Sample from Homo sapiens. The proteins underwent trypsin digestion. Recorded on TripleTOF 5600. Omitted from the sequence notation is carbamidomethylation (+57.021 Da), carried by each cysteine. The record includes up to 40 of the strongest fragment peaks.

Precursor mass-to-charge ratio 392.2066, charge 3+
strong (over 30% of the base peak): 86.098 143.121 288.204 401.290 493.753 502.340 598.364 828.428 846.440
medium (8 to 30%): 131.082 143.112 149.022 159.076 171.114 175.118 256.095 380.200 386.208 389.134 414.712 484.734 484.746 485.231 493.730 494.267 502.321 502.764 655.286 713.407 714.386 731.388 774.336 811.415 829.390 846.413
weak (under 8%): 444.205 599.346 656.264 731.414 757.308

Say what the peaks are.
86.098 [imm L/I], 131.082 [internal GT-CO], 143.121 [a2], 159.076 [internal GT], 171.114 [b2], 175.118 [y1], 288.204 [y2], 386.208 [prec-H2O^3], 389.134 [internal GTDD], 401.290 [y3], 414.712 [y7-H2O^2], 444.205 [b5], 493.753 [y9-H2O^2], 502.340 [y4], 502.764 [y9^2], 598.364 [y5-H2O], 599.346 [y5-NH3], 655.286 [b7-H2O], 656.264 [b7-NH3], 713.407 [y6-H2O], 714.386 [y6-NH3], 731.414 [y6], 757.308 [b8-NH3], 774.336 [b8], 828.428 [y7-H2O], 846.440 [y7]

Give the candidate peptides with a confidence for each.
GLGTDDNTLIR 99%

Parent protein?
Annexin A4 (ANXA4, P09525), residues 260 to 270.